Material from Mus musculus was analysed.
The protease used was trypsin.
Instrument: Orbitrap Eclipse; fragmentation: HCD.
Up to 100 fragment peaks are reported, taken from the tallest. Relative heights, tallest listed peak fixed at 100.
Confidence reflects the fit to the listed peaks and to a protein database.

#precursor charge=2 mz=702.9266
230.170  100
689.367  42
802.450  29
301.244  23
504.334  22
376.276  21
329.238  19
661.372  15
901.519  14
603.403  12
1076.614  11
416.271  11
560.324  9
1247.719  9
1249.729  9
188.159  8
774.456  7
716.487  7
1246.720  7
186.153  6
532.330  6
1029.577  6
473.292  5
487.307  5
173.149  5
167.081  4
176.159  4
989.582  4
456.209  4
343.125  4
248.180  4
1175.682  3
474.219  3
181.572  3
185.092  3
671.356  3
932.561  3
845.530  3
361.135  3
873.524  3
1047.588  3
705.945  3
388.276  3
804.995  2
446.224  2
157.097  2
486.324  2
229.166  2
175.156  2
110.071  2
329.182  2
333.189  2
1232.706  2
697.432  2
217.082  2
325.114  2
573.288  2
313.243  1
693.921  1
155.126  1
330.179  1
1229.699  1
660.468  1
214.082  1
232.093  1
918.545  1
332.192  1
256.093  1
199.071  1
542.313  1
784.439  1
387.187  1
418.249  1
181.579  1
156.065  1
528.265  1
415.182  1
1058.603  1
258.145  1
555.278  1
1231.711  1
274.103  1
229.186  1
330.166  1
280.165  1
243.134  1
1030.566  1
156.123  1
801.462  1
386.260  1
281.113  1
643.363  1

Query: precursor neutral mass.
It is 1403.839 Da, since (m/z − 1.00728) × 2 gives that value.

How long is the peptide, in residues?
The peptide has 9 residues.

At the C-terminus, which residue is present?
That is lysine (K).

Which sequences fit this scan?
[+229.1629]-VSGSELVQK[+229.1629], probability 99%

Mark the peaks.
cleaved tag 230.170
b5 689.367
b6 802.450
a1 301.244
y2 504.334
y1 376.276
b1 329.238
a5 661.372
b7 901.519
y3 603.403
y8 1076.614
b2 416.271
b4 560.324
a6 774.456
y4 716.487
a4 532.330
b8 1029.577
b3 473.292
y2-NH3 487.307
y7 989.582
b5-H2O 671.356
y6 932.561
y5 845.530
internal SGSE 361.135
a7 873.524
a2 388.276
y2-H2O 486.324
internal SE 217.082
p-H2O^2 693.921
internal SGS-H2O 214.082
internal SGS 232.093
internal GSE-H2O 256.093
internal SE-H2O 199.071
b4-H2O 542.313
b6-H2O 784.439
internal GSEL 387.187
y8-H2O 1058.603
internal GSE 274.103
internal SEL 330.166
internal EL 243.134

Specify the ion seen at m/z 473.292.
That peak, m/z 473.292, is b3: the first 3 residues (VSG), charge 1+.